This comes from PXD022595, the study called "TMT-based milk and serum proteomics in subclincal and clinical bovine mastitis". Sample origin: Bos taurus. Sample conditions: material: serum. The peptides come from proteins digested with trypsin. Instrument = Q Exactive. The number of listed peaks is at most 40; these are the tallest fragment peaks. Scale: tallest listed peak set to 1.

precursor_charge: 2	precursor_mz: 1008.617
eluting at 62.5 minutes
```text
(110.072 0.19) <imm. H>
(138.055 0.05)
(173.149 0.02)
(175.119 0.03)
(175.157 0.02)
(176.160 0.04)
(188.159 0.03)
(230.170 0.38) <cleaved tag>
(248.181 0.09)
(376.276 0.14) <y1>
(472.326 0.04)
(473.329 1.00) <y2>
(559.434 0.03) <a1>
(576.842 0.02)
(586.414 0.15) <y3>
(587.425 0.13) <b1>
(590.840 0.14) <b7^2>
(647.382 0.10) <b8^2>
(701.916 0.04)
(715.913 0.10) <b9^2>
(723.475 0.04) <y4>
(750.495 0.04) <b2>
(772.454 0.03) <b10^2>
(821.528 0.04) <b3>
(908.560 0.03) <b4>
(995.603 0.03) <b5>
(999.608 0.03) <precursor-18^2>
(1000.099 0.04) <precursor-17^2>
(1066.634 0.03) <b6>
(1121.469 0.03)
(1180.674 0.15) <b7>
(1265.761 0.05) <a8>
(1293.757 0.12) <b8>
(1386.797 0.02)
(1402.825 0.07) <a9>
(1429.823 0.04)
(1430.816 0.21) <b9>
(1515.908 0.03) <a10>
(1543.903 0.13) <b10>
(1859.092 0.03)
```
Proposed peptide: [TMT6plex]-K[TMT6plex]YASSANLHLPK[TMT6plex], 99%
PTMs: a TMT 6/10/11-plex tag on the N-terminus, a TMT 6/10/11-plex tag on K1 and a TMT 6/10/11-plex tag on K12
Formula: C84[13C]12H157N20[15N]3O23
Matched intensity: 87%
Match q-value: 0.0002